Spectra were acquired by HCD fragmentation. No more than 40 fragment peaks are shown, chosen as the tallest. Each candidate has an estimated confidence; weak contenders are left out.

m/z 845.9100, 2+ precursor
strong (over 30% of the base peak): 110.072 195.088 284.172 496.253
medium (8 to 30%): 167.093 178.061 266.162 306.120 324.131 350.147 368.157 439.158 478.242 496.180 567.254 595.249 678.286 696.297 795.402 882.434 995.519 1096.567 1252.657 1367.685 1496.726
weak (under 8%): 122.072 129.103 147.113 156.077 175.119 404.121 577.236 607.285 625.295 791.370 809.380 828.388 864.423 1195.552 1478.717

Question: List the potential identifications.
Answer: GHEDGVTISGLEPDHK (99%)

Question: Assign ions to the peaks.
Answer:
195.09  b2
496.25  y4
284.17  y2
110.07  imm H
324.13  b3
595.25  b6
167.09  a2
882.43  y8
1096.57  y10
266.16  y2-H2O
439.16  b4
478.24  y4-H2O
567.25  a6
496.18  b5
678.29  b7-H2O
350.15  PDH internal
995.52  y9
795.40  y7
696.30  b7
306.12  b3-H2O
1252.66  y12
1367.69  y13
1496.73  y14
607.29  y5-H2O
791.37  b8-H2O
625.30  y5
809.38  b8
129.10  y1-H2O
147.11  y1
577.24  b6-H2O
1195.55  b12
864.42  y8-H2O
1478.72  y14-H2O

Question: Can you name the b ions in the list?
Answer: b2, b3, b4, b5, b6, b7, b8 and b12.